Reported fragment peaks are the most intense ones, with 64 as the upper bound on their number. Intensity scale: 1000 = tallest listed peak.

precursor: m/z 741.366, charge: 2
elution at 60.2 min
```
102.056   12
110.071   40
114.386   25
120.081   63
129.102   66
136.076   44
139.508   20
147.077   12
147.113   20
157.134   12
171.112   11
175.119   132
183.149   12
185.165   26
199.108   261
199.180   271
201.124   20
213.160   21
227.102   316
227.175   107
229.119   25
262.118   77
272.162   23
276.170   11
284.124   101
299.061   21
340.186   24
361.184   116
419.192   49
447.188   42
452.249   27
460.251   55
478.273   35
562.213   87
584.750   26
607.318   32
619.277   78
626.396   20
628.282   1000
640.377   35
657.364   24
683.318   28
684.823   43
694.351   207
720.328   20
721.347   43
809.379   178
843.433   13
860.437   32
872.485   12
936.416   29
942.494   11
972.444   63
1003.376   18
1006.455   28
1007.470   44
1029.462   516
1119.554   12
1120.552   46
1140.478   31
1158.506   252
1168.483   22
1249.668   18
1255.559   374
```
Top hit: LLPEGYDSFVGER
Confidence: 99%
Formula: C67H100N16O22
Matched intensity: 80%
Bond coverage: 11 of 12
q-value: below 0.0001
Precursor neutral mass: 1480.717 Da
Peak annotations: 175.119 [y1+]; 361.184 [y3+]; 460.251 [y4+]; 607.318 [y5+]; 694.351 [y6+]; 809.379 [y7+]; 972.444 [y8+]; 1029.462 [y9+]; 1158.506 [y10+]; 1255.559 [y11+]; 628.282 [y11++]; 684.823 [y12++]; 227.175 [b2+]; 619.277 [y11-H2O++]; 199.180 [a2+]; 199.108 [int PE-CO]; 227.102 [int PE]; 284.124 [int PEG]; 340.186 [int LPE]; 447.188 [int PEGY]; 562.213 [int PEGYD]; 102.056 [immonium E]; 120.081 [immonium F]; 136.076 [immonium Y]

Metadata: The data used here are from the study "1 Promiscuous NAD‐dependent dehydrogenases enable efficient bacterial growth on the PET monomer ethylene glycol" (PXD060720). The sample was prepared from Paracoccus denitrificans SD1. Conditions of this sample: material: cells. Protease used: trypsin. Recorded with HCD fragmentation (instrument: Orbitrap Exploris 480).